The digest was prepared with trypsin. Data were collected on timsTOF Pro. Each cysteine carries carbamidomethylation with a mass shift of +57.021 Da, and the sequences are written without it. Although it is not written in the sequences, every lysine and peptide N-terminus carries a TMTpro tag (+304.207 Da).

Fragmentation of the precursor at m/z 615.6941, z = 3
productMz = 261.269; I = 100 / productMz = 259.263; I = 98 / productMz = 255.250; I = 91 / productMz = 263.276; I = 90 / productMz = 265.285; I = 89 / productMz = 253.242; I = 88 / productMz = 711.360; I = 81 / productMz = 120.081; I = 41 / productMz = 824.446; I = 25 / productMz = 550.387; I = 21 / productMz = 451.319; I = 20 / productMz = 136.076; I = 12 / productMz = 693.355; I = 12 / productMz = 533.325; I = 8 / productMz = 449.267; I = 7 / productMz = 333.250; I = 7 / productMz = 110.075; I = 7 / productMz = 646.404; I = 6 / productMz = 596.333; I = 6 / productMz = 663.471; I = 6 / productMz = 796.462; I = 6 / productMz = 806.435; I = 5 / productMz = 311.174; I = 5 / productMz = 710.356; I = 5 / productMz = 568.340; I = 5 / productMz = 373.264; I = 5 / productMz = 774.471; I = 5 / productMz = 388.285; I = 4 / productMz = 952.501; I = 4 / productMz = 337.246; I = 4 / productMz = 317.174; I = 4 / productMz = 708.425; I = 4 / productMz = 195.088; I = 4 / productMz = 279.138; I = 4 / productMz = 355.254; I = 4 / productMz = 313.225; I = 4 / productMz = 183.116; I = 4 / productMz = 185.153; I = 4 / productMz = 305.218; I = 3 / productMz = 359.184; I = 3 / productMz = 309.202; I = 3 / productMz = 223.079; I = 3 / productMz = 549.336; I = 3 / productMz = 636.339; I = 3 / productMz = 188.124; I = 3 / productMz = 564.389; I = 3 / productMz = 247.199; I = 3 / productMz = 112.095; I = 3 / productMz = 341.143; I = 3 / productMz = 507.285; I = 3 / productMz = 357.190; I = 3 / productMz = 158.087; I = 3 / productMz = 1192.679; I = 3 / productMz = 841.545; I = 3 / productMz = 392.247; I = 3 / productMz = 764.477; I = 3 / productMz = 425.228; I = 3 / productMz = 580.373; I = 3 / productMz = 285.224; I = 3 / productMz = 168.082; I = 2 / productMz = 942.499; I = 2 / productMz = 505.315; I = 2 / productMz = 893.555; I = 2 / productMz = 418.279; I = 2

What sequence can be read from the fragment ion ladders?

With a charge of 3+, the precursor at m/z 615.6941 amounts to 1844.060 Da as a neutral molecule.

y ions, from the C-terminus, starting at water plus a proton (19.018):
y1 451.319: +432.301 = K(+304.21)
y2 550.387: +99.068 = V
y3 663.471: +113.084 = L/I
y5 893.555: +230.084 = maybe E + T; order not shown
Intact peptide (MH+) less the final y ion: 951.51 = an unread stretch

Here is the b series, read from the N-terminus and starting from a proton (1.007):
b1 392.247: +391.240 = S with the terminal +304.21
b2 449.267: +57.020 = G
b3 596.333: +147.066 = F
b4 711.360: +115.027 = D
b5 824.446: +113.086 = L/I
b6 952.501: +128.055 = Q

From these steps alone: SGFDLQ[230.084 Da]LVK. Mass does not tell L from I, so L stands for either.

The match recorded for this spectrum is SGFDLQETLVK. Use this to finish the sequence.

230.084 Da is ET, whose residues add up to 230.090.
Peptide mass: 1844.054 Da (calculated).

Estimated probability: 99%
Identified fragments:
y_1 +K: 451.319
y_2 +V: 550.387
y_3 +L: 663.471
y_5 +ET: 893.555
b_1 +S: 392.247
b_2 +G: 449.267
b_3 +F: 596.333
b_4 +D: 711.360
b_5 +L: 824.446
b_6 +Q: 952.501
b_4-H2O: 693.355
b_5-H2O: 806.435
a_3: 568.340
immonium F: 120.081